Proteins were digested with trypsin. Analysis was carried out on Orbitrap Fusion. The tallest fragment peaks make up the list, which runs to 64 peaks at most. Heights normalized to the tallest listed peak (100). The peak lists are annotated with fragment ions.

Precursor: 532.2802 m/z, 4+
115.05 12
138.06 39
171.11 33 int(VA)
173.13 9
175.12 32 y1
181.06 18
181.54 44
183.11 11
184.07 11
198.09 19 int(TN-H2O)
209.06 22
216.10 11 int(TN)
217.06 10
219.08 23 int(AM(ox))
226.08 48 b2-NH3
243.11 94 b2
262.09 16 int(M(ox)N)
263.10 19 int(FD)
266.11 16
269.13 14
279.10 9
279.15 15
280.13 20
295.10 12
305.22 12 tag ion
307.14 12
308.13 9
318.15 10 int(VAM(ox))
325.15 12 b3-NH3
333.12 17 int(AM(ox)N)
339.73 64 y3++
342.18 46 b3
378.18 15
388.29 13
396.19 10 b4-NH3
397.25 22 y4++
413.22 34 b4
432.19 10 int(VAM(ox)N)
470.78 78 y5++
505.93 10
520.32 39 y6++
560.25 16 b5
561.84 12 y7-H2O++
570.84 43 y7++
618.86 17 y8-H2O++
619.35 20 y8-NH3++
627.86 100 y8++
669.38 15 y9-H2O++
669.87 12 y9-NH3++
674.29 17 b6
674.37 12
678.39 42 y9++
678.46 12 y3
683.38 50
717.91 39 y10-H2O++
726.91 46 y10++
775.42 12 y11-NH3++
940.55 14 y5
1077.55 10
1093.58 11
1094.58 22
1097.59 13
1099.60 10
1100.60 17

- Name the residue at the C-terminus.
  That is arginine (R).

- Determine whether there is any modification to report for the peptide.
  Reportable modification: yes; oxidation on M5 and a TMTpro tag on K15.

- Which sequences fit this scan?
  NQVAM(ox)NPTNTVFDAK(tmtpro)R [0.99]

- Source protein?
  Heat shock cognate 71 kDa protein (Hspa8, P63017), residues 57 to 72.